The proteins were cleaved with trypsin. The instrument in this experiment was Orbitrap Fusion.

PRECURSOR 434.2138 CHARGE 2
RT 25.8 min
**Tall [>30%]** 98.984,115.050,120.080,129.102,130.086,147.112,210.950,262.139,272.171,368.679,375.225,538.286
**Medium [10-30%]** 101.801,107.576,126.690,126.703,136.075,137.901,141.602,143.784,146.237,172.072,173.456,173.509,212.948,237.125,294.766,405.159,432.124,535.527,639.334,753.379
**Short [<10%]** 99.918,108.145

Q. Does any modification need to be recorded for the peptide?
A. None to report.

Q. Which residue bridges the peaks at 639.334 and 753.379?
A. Gap: 114.045 | Match: asparagine (N) | Residue mass: 114.043

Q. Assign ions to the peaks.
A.
147.11,y1 +K
262.14,y2 +D
375.23,y3 +L
538.29,y4 +Y
639.33,y5 +T
753.38,y6 +N
115.05,b2 +GG
129.10,y1-H2O
130.09,y1-NH3
368.68,y6-NH3²⁺
172.07,GN internal
136.08,immonium Y

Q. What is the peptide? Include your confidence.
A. GGNTYLDK, very strong, 99%

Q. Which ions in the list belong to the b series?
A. b2.

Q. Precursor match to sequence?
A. The mass error is -0.4 ppm, as the calculated m/z is 434.2140.

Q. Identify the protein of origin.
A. COL6A (MEDL_55952, A0A8S3URJ1), residues 316 to 323.

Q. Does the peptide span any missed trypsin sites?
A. No.